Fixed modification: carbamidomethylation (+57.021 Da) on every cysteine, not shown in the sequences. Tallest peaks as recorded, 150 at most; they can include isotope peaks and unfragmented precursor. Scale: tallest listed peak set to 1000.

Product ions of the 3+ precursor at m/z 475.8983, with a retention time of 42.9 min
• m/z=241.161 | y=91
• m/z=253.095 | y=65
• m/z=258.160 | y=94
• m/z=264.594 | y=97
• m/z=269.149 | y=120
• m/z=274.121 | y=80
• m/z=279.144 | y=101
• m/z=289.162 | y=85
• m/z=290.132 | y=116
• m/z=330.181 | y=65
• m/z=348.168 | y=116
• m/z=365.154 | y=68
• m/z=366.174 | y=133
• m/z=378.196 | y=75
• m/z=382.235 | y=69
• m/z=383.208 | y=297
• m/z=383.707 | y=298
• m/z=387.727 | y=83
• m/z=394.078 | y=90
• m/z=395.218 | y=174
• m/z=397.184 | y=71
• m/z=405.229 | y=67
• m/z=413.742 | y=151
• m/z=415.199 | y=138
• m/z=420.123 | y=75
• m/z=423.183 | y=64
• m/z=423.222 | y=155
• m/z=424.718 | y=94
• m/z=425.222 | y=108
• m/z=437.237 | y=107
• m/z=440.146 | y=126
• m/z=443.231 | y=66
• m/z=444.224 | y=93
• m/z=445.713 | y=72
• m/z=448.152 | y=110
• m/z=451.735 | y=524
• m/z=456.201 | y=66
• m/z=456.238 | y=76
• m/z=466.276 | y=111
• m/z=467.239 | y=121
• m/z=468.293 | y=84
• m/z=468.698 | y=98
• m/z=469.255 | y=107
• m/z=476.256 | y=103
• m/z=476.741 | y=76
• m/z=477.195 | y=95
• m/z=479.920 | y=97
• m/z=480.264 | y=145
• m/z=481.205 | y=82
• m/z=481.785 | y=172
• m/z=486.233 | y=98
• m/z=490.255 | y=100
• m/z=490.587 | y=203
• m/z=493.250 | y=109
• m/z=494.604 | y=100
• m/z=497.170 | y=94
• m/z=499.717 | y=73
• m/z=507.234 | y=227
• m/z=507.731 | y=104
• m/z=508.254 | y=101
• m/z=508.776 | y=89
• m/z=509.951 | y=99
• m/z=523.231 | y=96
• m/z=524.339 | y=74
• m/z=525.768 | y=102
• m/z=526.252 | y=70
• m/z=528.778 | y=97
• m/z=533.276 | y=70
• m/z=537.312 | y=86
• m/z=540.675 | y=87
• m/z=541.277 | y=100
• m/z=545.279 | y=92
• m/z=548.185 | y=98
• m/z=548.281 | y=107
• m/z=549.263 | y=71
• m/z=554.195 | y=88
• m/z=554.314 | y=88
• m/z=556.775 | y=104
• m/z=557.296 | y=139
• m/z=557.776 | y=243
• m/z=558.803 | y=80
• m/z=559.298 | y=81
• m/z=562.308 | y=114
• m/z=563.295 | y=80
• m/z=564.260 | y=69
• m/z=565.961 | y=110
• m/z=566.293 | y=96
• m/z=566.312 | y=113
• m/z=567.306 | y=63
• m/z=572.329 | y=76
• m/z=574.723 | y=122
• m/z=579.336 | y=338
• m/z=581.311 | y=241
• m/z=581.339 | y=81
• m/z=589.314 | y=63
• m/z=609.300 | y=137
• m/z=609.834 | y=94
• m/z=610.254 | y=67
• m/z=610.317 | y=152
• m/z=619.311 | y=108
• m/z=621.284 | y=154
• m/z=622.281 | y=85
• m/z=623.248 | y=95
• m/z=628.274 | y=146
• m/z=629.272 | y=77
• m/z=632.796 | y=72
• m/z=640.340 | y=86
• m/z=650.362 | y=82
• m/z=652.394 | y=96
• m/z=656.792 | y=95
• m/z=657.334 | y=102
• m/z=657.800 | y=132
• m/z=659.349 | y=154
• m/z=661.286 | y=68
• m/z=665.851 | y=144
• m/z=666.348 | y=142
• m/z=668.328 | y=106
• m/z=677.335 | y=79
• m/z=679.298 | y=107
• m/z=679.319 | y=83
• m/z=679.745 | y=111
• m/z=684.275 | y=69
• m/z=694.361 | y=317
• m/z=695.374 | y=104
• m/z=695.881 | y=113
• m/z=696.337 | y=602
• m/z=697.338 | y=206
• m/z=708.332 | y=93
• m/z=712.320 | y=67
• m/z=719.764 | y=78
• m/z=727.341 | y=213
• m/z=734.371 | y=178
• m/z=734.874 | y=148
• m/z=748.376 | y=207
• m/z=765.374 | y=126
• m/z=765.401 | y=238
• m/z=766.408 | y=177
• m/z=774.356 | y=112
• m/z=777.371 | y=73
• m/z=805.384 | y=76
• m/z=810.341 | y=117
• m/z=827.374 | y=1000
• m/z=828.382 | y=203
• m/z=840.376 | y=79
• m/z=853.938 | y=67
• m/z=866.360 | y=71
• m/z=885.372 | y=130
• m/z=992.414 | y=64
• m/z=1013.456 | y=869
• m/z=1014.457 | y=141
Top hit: LAEVWMDDYKR
Certainty: firm
Alternative assignments: -
Formula: C64H96N16O19S | Monoisotopic mass: 1424.6758 Da | Neutral mass: 1424.673 Da | Order taken from the database: Y9-R11
Ions assigned:
- int(EVW), 415.199
- y3, 466.276
- int(AEVW), 486.233
- y7++, 507.234
- y7++ iso1, 507.731
- int(WMDD), 548.185
- y8++, 556.775
- y4-H2O, 563.295
- y4, 581.311
- y9++, 621.284
- y10++, 656.792
- y5-NH3, 679.298
- y5, 696.337
- y5 iso1, 697.338
- y6-NH3, 810.341
- y6, 827.374
- y6 iso1, 828.382
- y7, 1013.456
- y7 iso1, 1014.457

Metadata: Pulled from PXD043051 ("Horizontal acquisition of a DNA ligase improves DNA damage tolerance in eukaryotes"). Species sampled: Adineta vaga. Recorded for this sample: material: whole animal soluble protein extract. Enzyme: trypsin. Measured on timsTOF Pro.